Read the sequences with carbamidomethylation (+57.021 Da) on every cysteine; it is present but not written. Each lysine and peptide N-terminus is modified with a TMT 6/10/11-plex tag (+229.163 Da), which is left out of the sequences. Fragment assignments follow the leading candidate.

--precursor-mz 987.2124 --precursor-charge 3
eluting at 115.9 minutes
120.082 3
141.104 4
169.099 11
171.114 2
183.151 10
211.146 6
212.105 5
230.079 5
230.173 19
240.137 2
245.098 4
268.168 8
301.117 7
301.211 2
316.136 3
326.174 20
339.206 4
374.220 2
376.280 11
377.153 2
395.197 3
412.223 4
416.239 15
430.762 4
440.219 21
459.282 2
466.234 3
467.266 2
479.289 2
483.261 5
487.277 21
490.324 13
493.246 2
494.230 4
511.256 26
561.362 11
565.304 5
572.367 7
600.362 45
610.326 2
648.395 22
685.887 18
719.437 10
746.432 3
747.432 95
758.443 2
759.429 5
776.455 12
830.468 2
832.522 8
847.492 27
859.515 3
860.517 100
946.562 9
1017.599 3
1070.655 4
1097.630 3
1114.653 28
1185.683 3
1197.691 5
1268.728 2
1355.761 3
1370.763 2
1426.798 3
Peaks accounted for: 376.280 -> y1 +K; 490.324 -> y2 +N; 561.362 -> y3 +A; 648.395 -> y4 +S; 776.455 -> y5 +Q; 847.492 -> y6 +A; 946.562 -> y7 +V; 1017.599 -> y8 +A; 1114.653 -> y9 +P; 301.211 -> b1 +A; 416.239 -> b2 +D; 487.277 -> b3 +A; 600.362 -> b4 +I; 747.432 -> b5 +F; 860.517 -> b6 +I; 1070.655 -> b8 +PI; 1185.683 -> b9 +D; 1370.763 -> b11 +NA; 758.443 -> y5-H2O; 759.429 -> y5-NH3; 830.468 -> y6-NH3; 1097.630 -> y9-NH3; 1197.691 -> y10-CH4SO; 1268.728 -> y11-CH4SO; 1355.761 -> y12-CH4SO; 1426.798 -> y13-CH4SO; 459.282 -> a3; 572.367 -> a4; 719.437 -> a5; 832.522 -> a6; 141.104 -> PA-CO internal; 169.099 -> PA internal; 171.114 -> AV internal; 183.151 -> IP-CO internal; 211.146 -> IP internal; 230.079 -> DN internal; 245.098 -> M[Oxidation]P internal; 268.168 -> PAV internal; 301.117 -> DNA internal; 316.136 -> AM[Oxidation]P internal; 326.174 -> PID internal; 339.206 -> PAVA internal; 377.153 -> ASAM[Oxidation] internal; 440.219 -> PIDN internal; 467.266 -> PAVAQ internal; 511.256 -> PIDNA internal; 610.326 -> PIDNAV internal; 120.082 -> imm F; 230.173 -> whole tag
Proposed sequence: ADAIFIPIDNAVASAM[Oxidation]PAVAQSANK
Probability: 99%
Molecular formula: C125[13C]8H217N31[15N]2O40S | Theoretical neutral mass: 2958.5890 Da | Explained intensity: 91% | Bonds covered: 18 of 24 | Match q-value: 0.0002 | Precursor neutral mass: 2958.615 Da

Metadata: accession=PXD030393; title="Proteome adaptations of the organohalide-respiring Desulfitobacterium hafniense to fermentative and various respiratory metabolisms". Sample: Desulfitobacterium hafniense DCB-2. The sample: strain: DCB-2; material: cells; extract: OFF-Gel peptide fraction; fraction: 01. Digested with trypsin. Fragment spectra were generated by HCD and measured on Orbitrap Fusion Lumos.